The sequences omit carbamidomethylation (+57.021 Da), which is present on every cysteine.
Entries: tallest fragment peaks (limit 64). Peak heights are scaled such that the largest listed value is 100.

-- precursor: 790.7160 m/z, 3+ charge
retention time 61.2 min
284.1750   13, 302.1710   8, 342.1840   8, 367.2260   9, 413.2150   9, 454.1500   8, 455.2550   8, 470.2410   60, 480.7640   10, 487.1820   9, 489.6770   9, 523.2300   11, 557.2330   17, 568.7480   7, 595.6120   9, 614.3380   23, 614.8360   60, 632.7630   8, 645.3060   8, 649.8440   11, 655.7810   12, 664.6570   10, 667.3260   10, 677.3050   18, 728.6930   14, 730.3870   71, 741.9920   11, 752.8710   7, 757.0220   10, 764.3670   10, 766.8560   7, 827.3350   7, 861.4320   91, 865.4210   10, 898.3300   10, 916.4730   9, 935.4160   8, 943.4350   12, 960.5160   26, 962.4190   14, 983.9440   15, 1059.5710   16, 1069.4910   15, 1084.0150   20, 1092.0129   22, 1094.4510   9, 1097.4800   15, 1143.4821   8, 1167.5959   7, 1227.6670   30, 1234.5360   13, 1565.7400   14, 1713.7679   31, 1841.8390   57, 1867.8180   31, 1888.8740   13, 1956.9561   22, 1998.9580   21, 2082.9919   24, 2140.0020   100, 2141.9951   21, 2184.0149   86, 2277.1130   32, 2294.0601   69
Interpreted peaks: {"284.1750": "y2 +HK", "413.2150": "y3 +E", "470.2410": "y4 +G", "730.3870": "y6 +FL", "861.4320": "y7 +M", "960.5160": "y8 +V", "1059.5710": "y9 +V", "1713.7679": "y15", "943.4350": "y17++ +TA", "1998.9580": "y18 +I", "2184.0149": "y20 +GQ", "728.6930": "y20+++", "1084.0150": "y20-NH3++"}
Putative peptide: SVGQITAFDVAP[Oxidation]AVVMFLGEHK + a calcium ion in place of two protons (+37.947 Da) (site open) [very low]

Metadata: Biological source: Flavobacterium johnsoniae. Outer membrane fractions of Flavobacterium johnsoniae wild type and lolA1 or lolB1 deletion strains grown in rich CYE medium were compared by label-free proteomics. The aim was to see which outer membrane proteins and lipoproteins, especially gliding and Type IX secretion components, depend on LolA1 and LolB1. The protein sample was treated with trypsin for digestion. Note that the instrument was timsTOF Pro.